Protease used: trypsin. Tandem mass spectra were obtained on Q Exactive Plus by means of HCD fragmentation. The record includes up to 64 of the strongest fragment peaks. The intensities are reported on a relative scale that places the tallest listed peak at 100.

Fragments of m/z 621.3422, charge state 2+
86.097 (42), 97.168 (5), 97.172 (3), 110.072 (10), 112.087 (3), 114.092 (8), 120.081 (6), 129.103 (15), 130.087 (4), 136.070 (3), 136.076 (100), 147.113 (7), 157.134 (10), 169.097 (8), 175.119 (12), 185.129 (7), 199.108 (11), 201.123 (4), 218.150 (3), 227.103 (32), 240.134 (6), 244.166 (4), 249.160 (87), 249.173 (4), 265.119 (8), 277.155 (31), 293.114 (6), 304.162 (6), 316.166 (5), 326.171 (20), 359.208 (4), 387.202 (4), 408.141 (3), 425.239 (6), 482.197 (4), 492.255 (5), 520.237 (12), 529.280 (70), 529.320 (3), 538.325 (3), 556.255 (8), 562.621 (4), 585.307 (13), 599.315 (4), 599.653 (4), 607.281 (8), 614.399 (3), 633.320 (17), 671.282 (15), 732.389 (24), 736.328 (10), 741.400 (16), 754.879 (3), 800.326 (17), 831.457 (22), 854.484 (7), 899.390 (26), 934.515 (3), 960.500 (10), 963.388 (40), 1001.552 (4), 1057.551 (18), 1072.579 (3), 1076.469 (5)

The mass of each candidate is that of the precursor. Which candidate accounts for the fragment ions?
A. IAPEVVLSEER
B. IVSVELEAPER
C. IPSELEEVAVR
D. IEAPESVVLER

Best fit: A
For the b and y ions, the match counts are 10 for A, 2 for B, 1 for C and 3 for D.

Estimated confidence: confident, 99%
Ion assignments:
* 529.28 = y(9)++
* 86.10 = L/I immonium
* 732.39 = y(6)
* 831.46 = y(7)
* 326.17 = internal-PEV
* 1057.55 = y(9)
* 633.32 = y(5)
* 175.12 = y(1)
* 520.24 = y(4)
* 157.13 = a(2)
* 960.50 = y(8)
* 185.13 = b(2)
* 425.24 = internal-PEVV
* 304.16 = y(2)
* 538.33 = internal-PEVVL
* 112.09 = R-NH3 immonium